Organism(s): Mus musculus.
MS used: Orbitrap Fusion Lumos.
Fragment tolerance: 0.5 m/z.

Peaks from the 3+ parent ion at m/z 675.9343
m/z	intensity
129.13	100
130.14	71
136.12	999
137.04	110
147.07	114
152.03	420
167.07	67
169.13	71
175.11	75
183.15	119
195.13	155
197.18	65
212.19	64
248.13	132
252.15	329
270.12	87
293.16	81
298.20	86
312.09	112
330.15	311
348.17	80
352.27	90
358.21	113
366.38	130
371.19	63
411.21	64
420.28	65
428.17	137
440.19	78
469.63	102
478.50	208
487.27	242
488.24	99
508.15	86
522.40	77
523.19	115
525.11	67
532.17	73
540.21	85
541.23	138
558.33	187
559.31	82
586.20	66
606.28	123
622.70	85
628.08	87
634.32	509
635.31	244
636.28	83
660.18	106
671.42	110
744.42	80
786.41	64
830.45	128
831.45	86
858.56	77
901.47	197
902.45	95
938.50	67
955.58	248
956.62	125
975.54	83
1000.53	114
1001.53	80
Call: GHYEFPVVDDLS(+79.97)S(+79.97)GDTK (prob. 99%)
Molecular formula: C82H122N20O36P2
Calculated mass: 2024.7806 Da
Mass error: +0.2 ppm
Bond coverage: 9 of 16
Taxon: Mus musculus
Order not shown by the fragments: G1-H2, V8-S13, G14-D15
Interpreted peaks:
| m/z | ion |
|---|---|
| 129.13 | y1-H2O |
| 136.12 | imm Y |
| 147.07 | y1 |
| 167.07 | a2 |
| 195.13 | b2 |
| 248.13 | y2 |
| 330.15 | a3 |
| 358.21 | b3 |
| 366.38 | b6(2+) |
| 420.28 | y4 |
| 487.27 | b4 |
| 488.24 | b4 M+1 |
| 606.28 | a5 |
| 628.08 | b11-H2O(2+) |
| 634.32 | b5 |
| 635.31 | b5 M+1 |
| 671.42 | b12-H3PO4(2+) |
| 830.45 | b7 |
| 831.45 | b7 M+1 |